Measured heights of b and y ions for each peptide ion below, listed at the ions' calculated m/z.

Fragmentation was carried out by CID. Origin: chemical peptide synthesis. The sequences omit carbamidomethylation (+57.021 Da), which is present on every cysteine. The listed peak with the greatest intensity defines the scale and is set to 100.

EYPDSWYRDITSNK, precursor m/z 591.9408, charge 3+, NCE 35
225.121	1	y4^2
261.156	2	y2
281.663	1	y5^2
293.113	6	b2
339.177	2	y6^2
348.188	11	y3
390.166	1	b3
417.227	9	y7^2
449.235	58	y4
498.759	35	y8^2
505.193	2	b4
549.238	3	b8^2
562.320	4	y5
591.799	1	y9^2
592.225	1	b5
606.751	1	b9^2
635.315	17	y10^2
663.293	1	b10^2
677.346	8	y6
692.828	22	y11^2
713.817	1	b11^2
741.355	100	y12^2
757.333	1	b12^2
778.304	1	b6
814.355	2	b13^2
833.448	1	y7
941.368	1	b7
996.511	1	y8
1097.469	1	b8
1481.702	1	y12

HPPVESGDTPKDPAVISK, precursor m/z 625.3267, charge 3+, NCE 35
216.124	3	b4^2
234.145	9	y2
235.119	20	b2
259.171	1	y5^2
280.645	1	b5^2
307.697	1	y6^2
324.161	1	b6^2
332.172	1	b3
347.229	6	y3
365.211	1	y7^2
410.185	3	b8^2
429.258	6	y8^2
431.240	3	b4
446.297	3	y4
477.785	11	y9^2
509.235	4	b10^2
528.308	41	y10^2
560.283	9	b5
585.822	9	y11^2
614.333	65	y12^2
614.387	65	y6
630.796	1	b12^2
647.315	2	b6
657.849	7	y13^2
679.323	1	b13^2
704.336	3	b7
714.841	3	b14^2
722.370	12	y14^2
729.414	11	y7
764.376	11	b15^2
771.904	19	y15^2
819.363	17	b8
820.430	100	y16^2
820.918	100	b16^2
857.509	5	y8
864.434	10	b17^2
868.957	85	y17^2
920.411	17	b9
954.562	5	y9
1017.464	2	b10
1055.609	1	y10
1145.559	1	b11
1227.658	1	y12
1260.585	1	b12
1314.690	1	y13

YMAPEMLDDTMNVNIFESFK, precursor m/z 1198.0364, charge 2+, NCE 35
366.148	1	b3
381.213	4	y3
463.201	1	b4
510.256	5	y4
592.244	2	b5
657.324	26	y5
665.329	1	y11^2
723.284	4	b6
770.408	6	y6
780.356	1	y13^2
836.368	6	b7
884.451	37	y7
902.418	1	y15^2
951.395	5	b8
983.520	12	y8
1015.466	100	y17^2
1050.984	44	y18^2
1066.422	5	b9
1097.563	23	y9
1167.470	4	b10
1228.603	16	y10
1298.510	3	b11
1329.651	17	y11
1412.553	2	b12
1444.678	20	y12
1511.621	9	b13
1559.705	31	y13
1625.664	2	b14
1672.789	13	y14
1738.749	7	b15
1803.829	7	y15
1885.817	1	b16
1932.872	1	y16

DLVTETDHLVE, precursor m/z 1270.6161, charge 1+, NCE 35
360.213	1	y3
429.234	1	b4
497.272	5	y4
558.277	1	b5
612.299	2	y5
659.325	2	b6
713.346	3	y6
774.352	3	b7
842.389	2	y7
911.411	49	b8
943.437	5	y8
1024.495	97	b9
1042.505	2	y9
1123.563	100	b10
1155.589	9	y10

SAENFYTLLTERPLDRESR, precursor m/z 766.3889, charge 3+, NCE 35
262.151	20	y2
274.151	23	y4^2
288.119	6	b3
388.206	2	y6^2
391.194	7	y3
402.162	7	b4
436.733	11	y7^2
514.783	24	y8^2
547.295	14	y4
549.230	12	b5
579.305	8	y9^2
629.829	20	y10^2
662.322	5	y5
686.371	27	y11^2
742.913	33	y12^2
761.880	2	b13^2
793.436	27	y13^2
813.341	5	b7
818.422	3	b14^2
872.458	4	y7
874.968	100	y14^2
926.425	10	b8
948.502	51	y15^2
953.987	10	b16^2
1005.524	52	y16^2
1018.508	88	b17^2
1028.560	11	y8
1039.510	9	b9
1062.024	33	b18^2
1105.564	3	y18^2
1140.557	1	b10
1258.650	1	y10
1269.600	3	b11
1371.734	1	y11
1425.701	3	b12
1750.865	10	b15

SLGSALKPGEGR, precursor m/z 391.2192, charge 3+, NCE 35
116.574	1	y2^2
175.119	1	y1
201.123	11	b2
232.140	1	y2
258.132	3	y5^2
258.145	3	b3
322.180	1	y6^2
329.200	1	b7^2
345.177	1	b4
361.183	1	y3
377.727	1	b8^2
378.722	5	y7^2
414.240	4	y8^2
416.214	1	b5
418.204	1	y4
457.756	4	y9^2
470.759	1	b10^2
486.267	100	y10^2
499.269	1	b11^2
515.257	1	y5
529.298	1	b6
542.809	1	y11^2
643.352	1	y6
657.393	1	b7
827.473	1	y8

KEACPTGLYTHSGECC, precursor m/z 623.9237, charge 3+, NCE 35
179.048	3	y1
245.110	1	b4^2
258.145	1	b2
329.182	1	b3
339.079	14	y2
344.160	1	b6^2
372.671	1	b7^2
375.121	1	y6^2
425.645	1	y7^2
429.213	9	b8^2
468.122	1	y3
489.213	4	b4
507.176	7	y8^2
510.745	6	b9^2
525.143	17	y4
561.268	5	b10^2
563.718	2	y9^2
586.265	1	b5
592.229	2	y10^2
612.175	16	y5
629.798	2	b11^2
673.314	3	b12^2
687.313	2	b6
691.279	1	y12^2
701.825	8	b13^2
744.334	3	b7
749.234	3	y6
766.346	71	b14^2
771.294	1	y13^2
806.813	1	y14^2
846.361	100	b15^2
850.282	8	y7
857.419	5	b8
871.334	2	y15^2
1013.345	6	y8
1020.482	1	b9
1121.530	1	b10
1126.429	1	y9
1183.451	1	y10
1258.589	1	b11
1284.498	1	y11
1381.551	1	y12

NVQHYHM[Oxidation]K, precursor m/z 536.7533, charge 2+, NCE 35
214.119	19	b2
240.122	1	b4^2
294.148	48	y2
321.653	1	b5^2
342.177	27	b3
366.168	5	y5^2
390.183	21	b6^2
430.198	30	y6^2
431.207	55	y3
463.701	53	b7^2
479.236	68	b4
479.732	68	y7^2
594.270	64	y4
642.299	41	b5
731.329	100	y5
779.358	78	b6
859.388	66	y6
926.394	21	b7
958.456	1	y7

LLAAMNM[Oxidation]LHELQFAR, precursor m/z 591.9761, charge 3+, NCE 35
175.119	1	y1
227.175	7	b2
246.156	1	y2
261.145	1	y4^2
298.213	2	b3
369.250	1	b4
382.208	1	y6^2
393.224	1	y3
450.738	1	y7^2
500.290	1	b5
506.259	1	b9^2
507.280	1	y8^2
521.283	1	y4
570.781	1	b10^2
580.798	2	y9^2
614.333	1	b6
627.323	1	b11^2
634.367	1	y5
691.352	1	b12^2
703.339	8	y11^2
738.858	12	y12^2
761.368	1	b7
774.377	100	y13^2
800.405	1	b14^2
830.919	4	y14^2
1013.553	1	y8
1160.588	1	y9

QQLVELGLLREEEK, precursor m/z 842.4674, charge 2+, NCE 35
257.124	4	b2
276.155	16	y2
370.208	10	b3
405.198	6	y3
469.277	7	b4
487.269	3	y8^2
534.241	13	y4
543.811	18	y9^2
575.851	1	b10^2
598.320	10	b5
608.333	9	y10^2
640.372	3	b11^2
657.867	14	y11^2
690.342	37	y5
704.893	2	b12^2
711.404	14	b6
714.409	17	y12^2
768.425	7	b7
769.415	78	b13^2
778.438	25	y13^2
803.426	39	y6
881.509	6	b8
916.510	18	y7
973.531	100	y8
994.593	7	b9
1086.615	73	y9
1150.694	12	b10
1215.658	67	y10
1279.737	16	b11
1314.726	33	y11
1408.779	44	b12
1427.810	25	y12
1537.822	11	b13
1555.869	3	y13

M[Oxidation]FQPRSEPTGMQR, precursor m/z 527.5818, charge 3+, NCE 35
152.092	1	y2^2
175.119	9	y1
217.613	2	y3^2
246.123	1	y4^2
295.111	12	b2
303.178	7	y2
338.665	2	b5^2
345.174	27	y6^2
382.181	4	b6^2
423.170	34	b3
434.218	6	y3
446.703	31	b7^2
453.211	10	y8^2
491.239	34	y4
495.229	53	b8^2
520.222	6	b4
574.264	3	b10^2
579.788	100	y10^2
592.287	12	y5
639.784	5	b11^2
643.817	56	y11^2
676.324	5	b5
689.340	33	y6
703.813	9	b12^2
717.351	26	y12^2
763.356	4	b6
818.383	1	y7
892.398	14	b7
905.415	1	y8
1090.499	1	b9
1147.520	1	b10
1158.568	1	y10

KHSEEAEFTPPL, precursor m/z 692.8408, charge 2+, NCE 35
229.155	12	y2
266.161	1	b2
326.207	69	y3
353.193	1	b3
427.255	6	y4
482.236	1	b4
530.241	1	b9^2
574.324	2	y5
578.767	7	b10^2
611.278	2	b5
627.293	8	b11^2
628.793	1	y11^2
682.315	3	b6
703.366	1	y6
774.403	1	y7
811.358	5	b7
903.446	1	y8
958.427	12	b8
1032.488	1	y9
1059.474	100	b9
1119.520	1	y10
1156.527	4	b10
1253.580	1	b11
1256.579	1	y11

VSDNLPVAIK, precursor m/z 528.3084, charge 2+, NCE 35
187.108	17	b2
260.197	13	y2
264.181	1	y5^2
302.135	5	b3
320.723	1	y6^2
331.234	31	y3
377.745	1	y7^2
416.178	12	b4
430.302	21	y4
435.258	4	y8^2
478.774	23	y9^2
527.355	1	y5
626.314	2	b6
640.439	30	y6
725.383	9	b7
754.482	29	y7
796.420	8	b8
869.509	100	y8
909.504	30	b9
956.541	44	y9

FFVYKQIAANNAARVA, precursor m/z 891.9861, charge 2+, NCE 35
295.144	15	b2
345.224	5	y3
394.213	15	b3
416.262	5	y4
429.233	1	y9^2
487.299	6	y5
499.279	1	b8^2
549.804	1	y11^2
557.276	7	b4
601.342	13	y6
613.852	14	y12^2
684.359	1	b12^2
685.371	9	b5
695.383	23	y13^2
715.385	27	y7
744.918	18	y14^2
786.422	56	y8
797.928	52	b14^2
813.429	25	b6
818.452	8	y15^2
847.462	77	b15^2
857.459	85	y9
926.513	29	b7
970.543	62	y10
997.551	21	b8
1068.588	12	b9
1098.601	100	y11
1182.631	5	b10
1226.696	27	y12
1296.674	2	b11
1367.711	4	b12
1389.760	17	y13
1438.748	3	b13
1488.828	3	y14
1594.849	1	b14
1635.897	1	y15